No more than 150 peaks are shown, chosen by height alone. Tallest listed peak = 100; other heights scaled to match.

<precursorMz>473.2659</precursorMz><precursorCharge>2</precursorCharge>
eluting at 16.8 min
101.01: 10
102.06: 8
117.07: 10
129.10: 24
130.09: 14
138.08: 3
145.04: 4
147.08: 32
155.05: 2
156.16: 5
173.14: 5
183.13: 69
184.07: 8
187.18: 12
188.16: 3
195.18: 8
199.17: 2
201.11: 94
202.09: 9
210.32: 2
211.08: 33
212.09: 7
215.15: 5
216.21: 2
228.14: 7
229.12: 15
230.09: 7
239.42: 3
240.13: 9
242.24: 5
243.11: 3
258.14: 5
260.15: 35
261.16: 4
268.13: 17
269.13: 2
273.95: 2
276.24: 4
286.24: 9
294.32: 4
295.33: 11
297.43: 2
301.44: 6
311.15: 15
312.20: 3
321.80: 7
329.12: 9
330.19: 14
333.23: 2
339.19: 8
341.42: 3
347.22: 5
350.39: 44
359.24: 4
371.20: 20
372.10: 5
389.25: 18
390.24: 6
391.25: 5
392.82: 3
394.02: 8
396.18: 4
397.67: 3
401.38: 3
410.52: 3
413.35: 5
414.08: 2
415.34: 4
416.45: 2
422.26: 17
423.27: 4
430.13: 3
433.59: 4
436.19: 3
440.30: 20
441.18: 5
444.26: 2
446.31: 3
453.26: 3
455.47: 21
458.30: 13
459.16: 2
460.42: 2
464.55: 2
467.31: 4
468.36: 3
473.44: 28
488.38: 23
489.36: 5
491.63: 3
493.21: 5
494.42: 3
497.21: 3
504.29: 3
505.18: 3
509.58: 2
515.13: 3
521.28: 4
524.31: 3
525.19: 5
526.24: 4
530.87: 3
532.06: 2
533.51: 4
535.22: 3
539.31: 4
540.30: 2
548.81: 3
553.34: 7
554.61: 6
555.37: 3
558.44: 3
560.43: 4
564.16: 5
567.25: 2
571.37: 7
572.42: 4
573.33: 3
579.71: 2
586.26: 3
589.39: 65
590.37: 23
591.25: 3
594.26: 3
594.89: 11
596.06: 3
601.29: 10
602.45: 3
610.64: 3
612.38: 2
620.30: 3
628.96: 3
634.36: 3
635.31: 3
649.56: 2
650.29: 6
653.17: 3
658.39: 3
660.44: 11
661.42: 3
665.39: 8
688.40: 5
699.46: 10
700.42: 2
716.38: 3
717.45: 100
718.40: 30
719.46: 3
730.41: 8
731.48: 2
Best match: EVGATVEIK, firm
Molecular formula: C41H72N10O15 | Matched intensity: 52% | Observed mass: 944.517 Da | Order not fixed by the main ion series: E1-V2
What each peak is: y1 at 147.08, y2 at 260.15, y3 at 389.25, y4 at 488.38, y5 at 589.39, y5²⁺ at 295.33, y6 at 660.44, y7 at 717.45, b2 at 229.12, b3 at 286.24, b5 at 458.30, y1-H2O at 129.10, y3-H2O at 371.20, y5-H2O at 571.37, y7-H2O at 699.46, y7-H2O²⁺ at 350.39, b2-H2O at 211.08, b3-H2O at 268.13, b4-H2O at 339.19, b5-H2O at 440.30, b6-H2O at 539.31, a2 at 201.11, a3 at 258.14, y3-H2O 13C at 372.10, y3 13C at 390.24, b5-H2O 13C at 441.18, b5 13C at 459.16, y4 13C at 489.36, y5 13C at 590.37, y6 13C at 661.42, y7 13C at 718.40

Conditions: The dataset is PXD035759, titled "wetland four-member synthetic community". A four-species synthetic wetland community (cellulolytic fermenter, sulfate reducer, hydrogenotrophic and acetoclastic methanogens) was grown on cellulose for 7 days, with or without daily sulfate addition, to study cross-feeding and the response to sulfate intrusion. Recorded for this sample: organism: Ruminiclostridium cellulolyticum + Desulfovibrio vulgaris + Methanospirillum hungatei + Methanosaeta concilii; strain: H10 + Hildenborough + JF-1 + GP6; material: cells (quad-culture cell pellet); medium: modified VM medium with 10 g/L cellulose. Digestion of the proteins employed trypsin. Fragmentation: HCD; instrument: LTQ Orbitrap Elite. Low-resolution MS/MS; allow 0.5 m/z on fragment masses.